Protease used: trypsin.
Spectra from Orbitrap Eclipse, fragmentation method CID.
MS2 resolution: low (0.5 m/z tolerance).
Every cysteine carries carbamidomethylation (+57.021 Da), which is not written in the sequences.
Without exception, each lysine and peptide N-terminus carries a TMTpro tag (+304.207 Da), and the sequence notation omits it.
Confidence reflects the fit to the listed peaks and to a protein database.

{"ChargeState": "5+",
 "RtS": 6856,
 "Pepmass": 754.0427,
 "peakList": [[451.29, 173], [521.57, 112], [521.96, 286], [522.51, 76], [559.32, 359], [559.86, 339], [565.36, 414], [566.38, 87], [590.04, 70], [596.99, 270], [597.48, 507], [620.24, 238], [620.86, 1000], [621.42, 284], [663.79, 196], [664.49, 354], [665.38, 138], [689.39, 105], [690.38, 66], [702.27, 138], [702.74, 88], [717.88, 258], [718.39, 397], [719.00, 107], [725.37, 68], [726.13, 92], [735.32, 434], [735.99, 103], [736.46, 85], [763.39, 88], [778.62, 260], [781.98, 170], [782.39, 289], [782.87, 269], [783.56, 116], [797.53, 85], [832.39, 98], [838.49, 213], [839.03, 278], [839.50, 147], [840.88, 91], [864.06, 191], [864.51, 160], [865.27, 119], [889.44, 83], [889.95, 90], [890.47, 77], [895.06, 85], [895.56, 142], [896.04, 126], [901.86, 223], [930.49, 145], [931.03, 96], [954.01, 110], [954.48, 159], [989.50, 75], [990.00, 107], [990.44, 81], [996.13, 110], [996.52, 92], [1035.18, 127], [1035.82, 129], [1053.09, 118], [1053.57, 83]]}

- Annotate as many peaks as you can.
  451.29 y1 +K | 565.36 y2 +N | 664.49 y3 +V | 763.39 y4 +V | 889.44 y14^2 | 954.01 y15^2 +E | 989.50 y16^2 +A | 620.86 b6^2 | 725.37 b8^2 +PL | 566.38 y2 13C | 665.38 y3 13C

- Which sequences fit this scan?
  {"VMQSGKPLLIIAEDVEGEALSTLVVNK": 0.99}

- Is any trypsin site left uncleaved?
  Zero missed sites.

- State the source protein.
  Chaperonin GroEL (groL, A0ABY3WTB7), residues 238 to 264; number of other genes with the same peptide: 1.

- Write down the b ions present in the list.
  b6 and b8.

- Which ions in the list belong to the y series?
  y1, y2, y3, y4, y14, y15 and y16.